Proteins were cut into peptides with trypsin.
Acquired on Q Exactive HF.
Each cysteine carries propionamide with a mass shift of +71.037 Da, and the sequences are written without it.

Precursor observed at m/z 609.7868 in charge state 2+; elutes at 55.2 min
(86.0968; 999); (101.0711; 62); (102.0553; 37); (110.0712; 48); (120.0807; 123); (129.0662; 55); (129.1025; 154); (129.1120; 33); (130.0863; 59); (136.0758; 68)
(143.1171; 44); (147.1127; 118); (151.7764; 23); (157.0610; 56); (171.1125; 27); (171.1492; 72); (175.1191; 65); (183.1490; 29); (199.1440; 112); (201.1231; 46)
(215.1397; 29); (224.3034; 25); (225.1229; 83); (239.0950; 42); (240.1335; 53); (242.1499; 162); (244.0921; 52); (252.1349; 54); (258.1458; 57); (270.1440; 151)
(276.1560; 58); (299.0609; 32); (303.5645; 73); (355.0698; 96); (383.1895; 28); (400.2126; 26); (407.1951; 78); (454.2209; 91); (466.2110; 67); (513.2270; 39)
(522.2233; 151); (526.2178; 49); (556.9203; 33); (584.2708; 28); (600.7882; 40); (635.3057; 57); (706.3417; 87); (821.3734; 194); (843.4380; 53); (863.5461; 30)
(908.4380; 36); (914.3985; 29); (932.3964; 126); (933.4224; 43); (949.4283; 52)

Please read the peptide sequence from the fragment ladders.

Precursor m/z 609.7868 at 2+ works out to 1217.559 Da neutral mass.

y series, reading in from the C-terminus, initial value water plus a proton (19.018):
y1 147.1127: +128.0949 = K
y2 276.1560: +129.0433 = E
y3 407.1951: +131.0391 = M
y4 522.2233: +115.0282 = D
y5 635.3057: +113.0824 = L/I
y6 706.3417: +71.0360 = A
y7 821.3734: +115.0317 = D
y8 949.4283: +128.0549 = Q
Difference between MH+ and the last y ion: 269.14 = a gap, not read here

For the b series, read from the N-terminus and start from a proton (1.007):
b1 157.0610: +156.0537 = Q with the terminal +27.99
b2 270.1440: +113.0830 = L/I
b4 513.2270: +243.0830 = a gap, perhaps D + Q, or E + N, or G + W
b5 584.2708: +71.0438 = A

We match the spectrum to (fo)-QIQDAIDMEK, calculated mass 1217.560 Da. Note that the steps do not separate L from I.

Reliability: very likely
Ions assigned: 86.10 -> Imm-L/I | 821.37 -> y(7) | 242.15 -> a(2) | 129.10 -> y(1)-18 | 522.22 -> y(4) | 270.14 -> b(2) | 932.40 -> y(8)-17 | 147.11 -> y(1) | 706.34 -> y(6) | 407.20 -> y(3) | 466.21 -> y(8)-18^2+ | 101.07 -> Imm-Q | 130.09 -> y(1)-17 | 276.16 -> y(2) | 635.31 -> y(5) | 258.15 -> y(2)-18 | 157.06 -> b(1) | 129.07 -> a(1) | 252.13 -> b(2)-18 | 244.09 -> int QD | 949.43 -> y(8) | 600.79 -> p-18^2+ | 513.23 -> b(4) | 102.06 -> Imm-E | 584.27 -> b(5)